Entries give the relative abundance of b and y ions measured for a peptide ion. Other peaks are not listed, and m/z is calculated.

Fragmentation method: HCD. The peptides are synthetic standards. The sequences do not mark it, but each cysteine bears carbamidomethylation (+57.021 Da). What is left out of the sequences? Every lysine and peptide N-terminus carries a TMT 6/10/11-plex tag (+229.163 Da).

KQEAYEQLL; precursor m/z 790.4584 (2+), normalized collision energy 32
132.102 4 y1+
245.186 5 y2+
373.245 1 y3+
458.287 21 b4++
539.818 22 b5++
587.428 5 b1+
604.340 61 b6++
668.369 100 b7++
715.487 2 b2+
724.911 18 b8++
844.529 5 b3+
915.566 6 b4+
1078.630 4 b5+
1207.672 8 b6+
1335.731 2 b7+

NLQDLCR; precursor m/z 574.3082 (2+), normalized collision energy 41
175.119 60 y1+
335.150 8 y2+
344.213 42 b1+
448.234 72 y3+
457.297 28 b2+
563.261 7 y4+
585.356 18 b3+
691.319 7 y5+
700.383 100 b4+
804.403 10 y6+
813.467 10 b5+

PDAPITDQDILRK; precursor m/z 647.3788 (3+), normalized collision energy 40
266.692 3 y2++
323.234 3 y3++
376.276 56 y1+
379.776 58 y4++
437.290 3 y5++
442.250 100 b2+
501.319 73 y6++
513.287 61 b3+
532.377 3 y2+
558.832 3 y7++
609.356 7 y8++
610.340 8 b4+
645.461 2 y3+
665.898 3 y9++
714.425 36 y10++
723.424 29 b5+
749.943 47 y11++
758.545 14 y4+
782.930 3 b12++
807.457 3 y12++
824.472 8 b6+
939.498 29 b7+
1001.630 17 y6+
1116.657 8 y7+
1182.584 22 b9+
1217.705 17 y8+
1330.789 5 y9+
1408.752 3 b11+
1427.842 24 y10+
1498.879 3 y11+
1613.906 3 y12+

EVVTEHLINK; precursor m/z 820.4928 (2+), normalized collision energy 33
359.213 82 b1+
376.276 96 y1+
458.281 81 b2+
462.753 14 b6++
490.319 100 y2+
557.350 79 b3+
591.856 9 y8++
603.403 92 y3+
641.390 22 y9++
658.397 39 b4+
716.487 63 y4+
787.440 85 b5+
853.546 84 y5+
924.499 66 b6+
982.588 32 y6+
1037.583 59 b7+
1083.636 59 y7+
1150.667 33 b8+
1182.704 41 y8+
1264.710 19 b9+
1281.773 25 y9+

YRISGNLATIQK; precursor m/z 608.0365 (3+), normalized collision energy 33
252.671 7 y2++
275.171 6 b2++
309.213 8 y3++
331.713 1 b3++
359.737 4 y4++
375.229 2 b4++
376.276 53 y1+
393.234 1 b1+
403.740 2 b5++
460.761 20 b6++
504.334 100 y2+
517.303 30 b7++
549.335 1 b2+
552.822 58 b8++
580.845 2 y9++
603.346 71 b9++
617.418 43 y3+
637.388 2 y10++
659.888 13 b10++
715.438 2 y11++
718.466 43 y4+
723.917 6 b11++
789.503 14 y5+
902.587 2 y6+
920.515 5 b6+
1033.599 3 b7+
1104.636 6 b8+
1205.684 3 b9+
1318.768 1 b10+

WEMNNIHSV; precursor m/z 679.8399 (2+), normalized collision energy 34
205.118 4 y2+
342.177 45 y3+
416.250 7 b1+
455.261 2 y4+
545.292 17 b2+
577.784 28 b7++
621.300 21 b8++
676.333 13 b3+
790.376 27 b4+
904.418 100 b5+
1017.503 72 b6+

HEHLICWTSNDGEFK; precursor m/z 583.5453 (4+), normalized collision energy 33
262.176 24 y2++
317.169 19 b3++
367.229 5 b1+
373.711 27 b4++
376.276 100 y1+
430.253 15 b5++
496.272 13 b2+
510.268 31 b6++
523.344 88 y2+
541.591 2 b11+++
603.308 6 b7++
633.331 9 b3+
652.387 7 y3+
653.832 3 b8++
697.348 1 b9++
709.408 6 y4+
746.415 9 b4+
754.369 2 b10++
811.883 4 b11++
824.435 2 y5+
840.393 4 b12++
859.499 13 b5+
904.915 2 b13++
1019.529 3 b6+
1205.609 1 b7+